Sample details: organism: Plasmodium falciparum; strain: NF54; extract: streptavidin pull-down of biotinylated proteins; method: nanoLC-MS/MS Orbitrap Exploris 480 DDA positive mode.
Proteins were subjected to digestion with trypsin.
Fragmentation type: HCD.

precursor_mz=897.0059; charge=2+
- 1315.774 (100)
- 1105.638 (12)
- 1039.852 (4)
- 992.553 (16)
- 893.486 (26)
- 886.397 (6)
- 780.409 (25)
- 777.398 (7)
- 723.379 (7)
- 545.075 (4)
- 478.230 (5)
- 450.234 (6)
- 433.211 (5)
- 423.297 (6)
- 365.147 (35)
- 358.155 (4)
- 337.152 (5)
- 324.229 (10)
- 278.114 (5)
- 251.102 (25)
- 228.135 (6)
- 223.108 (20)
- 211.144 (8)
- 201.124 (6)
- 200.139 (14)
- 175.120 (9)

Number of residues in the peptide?
17 residues long.

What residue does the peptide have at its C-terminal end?
Residue: arginine (R).

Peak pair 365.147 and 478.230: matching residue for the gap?
The spacing of 113.083 matches leucine or isoleucine (L/I), whose residue mass is 113.084.

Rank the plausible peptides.
SYNIPLLVLGGGGYTIR, probability 99%

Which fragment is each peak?
y1 = 175.12; y7 = 723.38; y8 = 780.41; y9 = 893.49; y10 = 992.55; y11 = 1105.64; y13 = 1315.77; b2 = 251.10; b3 = 365.15; b4 = 478.23; a2 = 223.11; a3 = 337.15; a4 = 450.23; internal NI-CO = 200.14; internal IP = 211.14; internal NI = 228.14; internal YN = 278.11; internal IPL = 324.23; internal PLLV = 423.30

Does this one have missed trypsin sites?
None present.

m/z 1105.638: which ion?
Ion: y11. m/z: 1105.638. Corresponds to the last 11 residues (LVLGGGGYTIR), charge 1+.

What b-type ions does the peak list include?
b2, b3 and b4.

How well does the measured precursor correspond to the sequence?
Referenced to the computed m/z of 897.0014, the error is +5.0 ppm.